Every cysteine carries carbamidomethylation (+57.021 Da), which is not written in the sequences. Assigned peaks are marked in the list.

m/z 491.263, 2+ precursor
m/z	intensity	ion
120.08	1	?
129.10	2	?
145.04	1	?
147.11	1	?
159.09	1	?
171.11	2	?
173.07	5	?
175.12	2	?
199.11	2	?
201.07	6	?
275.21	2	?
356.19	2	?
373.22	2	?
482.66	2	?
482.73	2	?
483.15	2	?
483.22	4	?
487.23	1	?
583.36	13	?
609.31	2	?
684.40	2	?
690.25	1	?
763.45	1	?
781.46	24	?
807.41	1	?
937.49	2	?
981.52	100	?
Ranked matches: unidentified
Observed mass: 980.511 Da

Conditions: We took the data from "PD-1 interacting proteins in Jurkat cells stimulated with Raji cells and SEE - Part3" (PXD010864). The analysed material came from Homo sapiens. Sample conditions: strain: Jurkat T cells with Raji B cells; material: cell lysate; extract: Strep-Tactin affinity purification of PD-1 complexes. Proteins were proteolysed with trypsin. Run on Orbitrap Fusion Lumos. Fragment peaks have been charge-reduced to 1+ wherever their charge could be determined.